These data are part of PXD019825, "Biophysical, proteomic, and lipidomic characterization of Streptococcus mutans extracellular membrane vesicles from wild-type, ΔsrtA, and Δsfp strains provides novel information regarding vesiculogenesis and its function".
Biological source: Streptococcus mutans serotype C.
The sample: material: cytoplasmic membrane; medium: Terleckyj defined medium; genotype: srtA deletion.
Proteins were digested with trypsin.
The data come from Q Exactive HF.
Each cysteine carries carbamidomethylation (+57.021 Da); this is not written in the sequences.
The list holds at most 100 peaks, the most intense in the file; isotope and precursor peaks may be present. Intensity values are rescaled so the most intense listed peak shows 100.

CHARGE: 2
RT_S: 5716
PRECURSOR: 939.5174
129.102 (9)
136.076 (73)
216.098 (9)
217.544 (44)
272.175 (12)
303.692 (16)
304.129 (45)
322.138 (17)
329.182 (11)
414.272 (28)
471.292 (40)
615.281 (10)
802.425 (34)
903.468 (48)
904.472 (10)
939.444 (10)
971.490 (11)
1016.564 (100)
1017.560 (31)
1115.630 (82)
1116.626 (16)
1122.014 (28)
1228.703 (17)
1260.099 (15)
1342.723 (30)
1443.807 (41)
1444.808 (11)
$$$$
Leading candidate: GTYITNLVLTTTQ[Deamidated]GPGIK, 95%
Calculated mass: 1877.0146 Da | Mass error: +3.0 ppm | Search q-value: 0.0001 | Protein match: Large ribosomal subunit protein uL1 (rplA, Q8DSY0) | Protein positions: 206-223 | Protein's organism: Streptococcus mutans | Residues whose order the peaks leave open: G1-Y3, T5-N6, T11-Q13, P15-K18
Fragment matches: 129.10 y1-H2O, 136.08 Y immonium, 216.10 int TN, 304.13 b3-H2O, 322.14 b3, 329.18 int ITN, 414.27 y4, 471.29 y5, 802.43 y8, 903.47 y9, 904.47 y9+i, 1016.56 y10, 1017.56 y10+i, 1115.63 y11, 1116.63 y11+i, 1228.70 y12, 1443.81 y14, 1444.81 y14+i